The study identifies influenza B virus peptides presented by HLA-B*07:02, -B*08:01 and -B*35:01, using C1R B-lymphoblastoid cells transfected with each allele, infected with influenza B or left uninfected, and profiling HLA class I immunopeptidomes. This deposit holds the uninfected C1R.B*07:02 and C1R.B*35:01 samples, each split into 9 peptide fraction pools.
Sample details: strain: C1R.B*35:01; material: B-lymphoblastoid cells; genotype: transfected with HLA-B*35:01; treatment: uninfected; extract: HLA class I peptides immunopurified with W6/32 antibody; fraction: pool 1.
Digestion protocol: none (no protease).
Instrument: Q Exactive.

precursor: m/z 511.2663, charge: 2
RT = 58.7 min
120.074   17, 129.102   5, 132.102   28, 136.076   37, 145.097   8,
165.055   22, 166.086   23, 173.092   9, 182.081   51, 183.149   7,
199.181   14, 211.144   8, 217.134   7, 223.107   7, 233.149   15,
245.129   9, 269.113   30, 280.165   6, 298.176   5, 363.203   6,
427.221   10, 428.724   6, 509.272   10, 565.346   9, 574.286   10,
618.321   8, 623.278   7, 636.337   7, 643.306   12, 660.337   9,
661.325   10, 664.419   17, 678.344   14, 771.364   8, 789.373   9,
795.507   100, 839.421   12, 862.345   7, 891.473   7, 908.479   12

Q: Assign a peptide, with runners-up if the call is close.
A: FPLSESQTL (prob. 99%)

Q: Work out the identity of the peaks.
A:
- 132.102: y1
- 217.134: a2
- 233.149: y2
- 245.129: b2
- 574.286: b5
- 643.306: b6-H2O
- 661.325: b6
- 771.364: b7-H2O
- 789.373: b7

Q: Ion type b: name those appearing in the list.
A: b2, b5, b6 and b7.

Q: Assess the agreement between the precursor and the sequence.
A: Expected m/z 511.2637; deviation +5.2 ppm.

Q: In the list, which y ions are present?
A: y1 and y2.